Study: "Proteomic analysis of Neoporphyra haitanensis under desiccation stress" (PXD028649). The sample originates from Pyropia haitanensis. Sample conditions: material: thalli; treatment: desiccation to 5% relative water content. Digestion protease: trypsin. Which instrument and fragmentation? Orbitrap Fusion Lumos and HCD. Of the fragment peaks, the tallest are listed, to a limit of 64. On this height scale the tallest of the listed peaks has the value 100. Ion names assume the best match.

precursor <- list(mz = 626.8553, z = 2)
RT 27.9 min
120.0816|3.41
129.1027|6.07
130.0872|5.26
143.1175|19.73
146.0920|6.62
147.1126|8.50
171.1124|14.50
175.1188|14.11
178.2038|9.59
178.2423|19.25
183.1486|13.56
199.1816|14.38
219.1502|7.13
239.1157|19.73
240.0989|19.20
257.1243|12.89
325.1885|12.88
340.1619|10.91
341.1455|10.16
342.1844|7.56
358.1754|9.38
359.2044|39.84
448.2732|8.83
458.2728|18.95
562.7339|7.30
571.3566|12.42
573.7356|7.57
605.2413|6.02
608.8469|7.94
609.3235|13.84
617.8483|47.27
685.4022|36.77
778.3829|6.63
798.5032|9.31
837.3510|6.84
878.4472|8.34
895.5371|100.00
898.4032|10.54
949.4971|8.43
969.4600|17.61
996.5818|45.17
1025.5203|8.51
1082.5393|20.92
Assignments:
175.1188: y1
359.2044: y3
458.2728: y4
571.3566: y5
685.4022: y6
895.5371: y8
448.2732: y8^2
996.5818: y9
257.1243: b2
358.1754: b3
239.1157: b2-H2O
240.0989: b2-NH3
340.1619: b3-H2O
341.1455: b3-NH3
617.8483: parent-H2O^2
325.1885: int. PIN
Shortlist:
- QQTPINIVPSR 0.99
Mods: none
Mass error: +2.0 ppm
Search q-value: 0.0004
Protein match: carbonic anhydrase (A0A075WWF4)
Location: 63-73
Residues whose order the peaks leave open: P4-I5, P9-S10